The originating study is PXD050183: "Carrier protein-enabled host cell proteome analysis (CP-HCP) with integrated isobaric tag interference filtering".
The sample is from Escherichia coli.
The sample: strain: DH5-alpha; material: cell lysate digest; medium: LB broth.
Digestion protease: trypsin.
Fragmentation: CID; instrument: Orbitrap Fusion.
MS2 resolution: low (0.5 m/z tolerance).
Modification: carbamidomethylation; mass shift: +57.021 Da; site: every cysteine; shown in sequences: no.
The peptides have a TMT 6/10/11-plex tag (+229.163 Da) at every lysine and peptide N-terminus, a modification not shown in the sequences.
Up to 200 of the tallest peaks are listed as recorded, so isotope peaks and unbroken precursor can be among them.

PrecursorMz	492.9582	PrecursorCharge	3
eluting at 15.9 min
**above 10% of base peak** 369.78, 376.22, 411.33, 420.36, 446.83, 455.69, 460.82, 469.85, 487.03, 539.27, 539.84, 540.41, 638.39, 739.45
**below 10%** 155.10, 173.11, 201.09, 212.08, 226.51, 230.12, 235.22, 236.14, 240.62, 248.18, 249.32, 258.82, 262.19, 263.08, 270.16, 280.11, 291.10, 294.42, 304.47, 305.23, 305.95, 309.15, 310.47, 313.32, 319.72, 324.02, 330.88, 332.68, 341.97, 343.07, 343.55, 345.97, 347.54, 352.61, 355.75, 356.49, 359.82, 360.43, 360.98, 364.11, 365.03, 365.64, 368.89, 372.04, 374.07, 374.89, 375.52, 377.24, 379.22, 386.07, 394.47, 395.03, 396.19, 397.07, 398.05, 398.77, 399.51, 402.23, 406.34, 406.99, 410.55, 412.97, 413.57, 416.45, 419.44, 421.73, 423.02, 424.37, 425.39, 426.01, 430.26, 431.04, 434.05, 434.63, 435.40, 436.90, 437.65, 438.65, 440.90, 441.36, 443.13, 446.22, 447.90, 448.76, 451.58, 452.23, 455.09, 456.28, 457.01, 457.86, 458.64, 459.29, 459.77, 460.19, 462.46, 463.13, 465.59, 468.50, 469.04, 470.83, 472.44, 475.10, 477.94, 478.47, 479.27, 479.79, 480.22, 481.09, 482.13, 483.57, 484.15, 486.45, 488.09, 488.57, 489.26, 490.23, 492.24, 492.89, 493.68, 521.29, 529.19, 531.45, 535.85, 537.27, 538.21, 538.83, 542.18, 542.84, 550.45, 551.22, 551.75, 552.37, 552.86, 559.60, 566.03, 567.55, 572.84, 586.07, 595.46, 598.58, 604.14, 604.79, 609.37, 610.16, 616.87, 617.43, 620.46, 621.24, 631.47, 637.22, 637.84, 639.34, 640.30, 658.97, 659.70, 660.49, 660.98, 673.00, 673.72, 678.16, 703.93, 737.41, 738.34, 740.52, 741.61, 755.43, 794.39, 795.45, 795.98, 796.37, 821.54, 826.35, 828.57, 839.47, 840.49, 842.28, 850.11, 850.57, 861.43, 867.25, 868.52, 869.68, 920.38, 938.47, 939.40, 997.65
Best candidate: LHEETVYK (high)
Mods: only the fixed ones
Formula: C62[13C]8H111N13[15N]2O19
Calculated monoisotopic mass: 1475.8390 Da
Mass error: +9.3 ppm
Bond coverage: 6 of 7
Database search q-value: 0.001
Neutral mass: 1475.853 Da
Cleavage: one end was not made by the enzyme
Residues the ladder does not order: L1-H2
Assignments: y2(2+) (270.16), b3(2+) (305.23), y3(2+) (319.72), b4(2+) (369.78), y1 (376.22), y1 iso1 (377.24), b5-H2O(2+) (411.33), b5(2+) (420.36), b6-H2O(2+) (460.82), b6(2+) (469.85), b2 (480.22), precursor-H2O(3+) (487.03), y2 (539.27), b7(2+) (551.22), b3 (609.37), y3 (638.39), y3 iso1 (639.34), b4 (738.34), y4 (739.45), y4 iso1 (740.52), b5 (839.47), b5 iso1 (840.49), b6 (938.47), b6 iso1 (939.40)